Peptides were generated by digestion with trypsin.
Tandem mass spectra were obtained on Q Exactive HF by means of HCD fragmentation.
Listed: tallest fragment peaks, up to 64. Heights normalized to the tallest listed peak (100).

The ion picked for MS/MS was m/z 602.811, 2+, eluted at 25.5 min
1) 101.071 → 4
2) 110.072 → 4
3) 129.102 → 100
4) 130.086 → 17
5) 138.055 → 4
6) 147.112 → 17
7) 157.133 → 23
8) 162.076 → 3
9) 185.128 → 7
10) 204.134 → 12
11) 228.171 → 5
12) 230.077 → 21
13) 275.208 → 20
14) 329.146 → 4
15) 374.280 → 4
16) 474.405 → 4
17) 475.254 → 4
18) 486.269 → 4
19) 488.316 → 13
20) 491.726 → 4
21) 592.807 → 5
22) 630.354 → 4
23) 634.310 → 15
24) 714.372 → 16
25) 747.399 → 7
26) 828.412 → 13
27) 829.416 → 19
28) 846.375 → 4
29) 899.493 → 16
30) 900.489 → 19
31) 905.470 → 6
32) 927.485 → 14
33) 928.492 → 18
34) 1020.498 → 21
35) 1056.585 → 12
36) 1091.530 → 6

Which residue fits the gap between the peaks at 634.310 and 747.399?
Gap 113.089: leucine or isoleucine (L/I), residue mass 113.084.

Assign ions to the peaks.
y1-H2O = 129.102 | y1-NH3 = 130.086 | y1 = 147.112 | a2 = 157.133 | b2 = 185.128 | y6 = 634.310 | y7 = 747.399 | y9 = 905.470 | y10 = 1020.498 | y11 = 1091.530

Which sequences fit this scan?
IADGTISNNTAK (confident)
Probably co-isolated: LRSEIDNVKK, charge 2, m/z 601.35; its peaks: y2 = 275.208 | b4 = 486.269 | y4 = 488.316 | b6 = 714.372 | b8 = 927.485